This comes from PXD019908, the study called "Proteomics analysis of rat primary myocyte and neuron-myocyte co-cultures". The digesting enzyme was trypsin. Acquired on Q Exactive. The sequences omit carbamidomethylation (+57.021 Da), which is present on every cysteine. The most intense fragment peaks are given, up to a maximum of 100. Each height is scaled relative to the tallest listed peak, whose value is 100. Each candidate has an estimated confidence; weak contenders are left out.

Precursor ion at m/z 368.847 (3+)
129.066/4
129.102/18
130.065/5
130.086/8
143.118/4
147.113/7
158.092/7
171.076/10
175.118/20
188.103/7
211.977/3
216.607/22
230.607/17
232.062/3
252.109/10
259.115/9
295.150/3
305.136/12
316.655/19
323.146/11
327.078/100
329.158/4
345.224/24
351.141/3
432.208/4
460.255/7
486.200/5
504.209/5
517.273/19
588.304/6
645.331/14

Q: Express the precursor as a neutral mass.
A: 1103.519 Da, found by subtracting 1.00728 from the m/z and multiplying the difference by 3.

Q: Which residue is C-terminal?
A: R, arginine.

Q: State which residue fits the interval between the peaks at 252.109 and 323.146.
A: The gap amounts to 71.037; the matching residue is alanine (A) at residue mass 71.037.

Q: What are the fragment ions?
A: 129.066 -> internal GA, 158.092 -> y1-NH3, 175.118 -> y1, 230.607 -> b4 2+, 252.109 -> b2, 259.115 -> b5 2+, 295.150 -> a3, 305.136 -> b3-H2O, 323.146 -> b3, 345.224 -> y3, 460.255 -> y4, 517.273 -> y5, 588.304 -> y6, 645.331 -> y7

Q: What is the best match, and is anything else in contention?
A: HNAHGAGN[Deamidated]GLR
Match confidence: 0.99
Could also be: none in contention

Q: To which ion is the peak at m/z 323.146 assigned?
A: The ion b3 accounts for m/z 323.146: the first 3 residues (HNA), charge 1+.

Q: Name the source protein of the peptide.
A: Protein phosphatase 1B (Ppm1b, P35815), residues 13 to 23.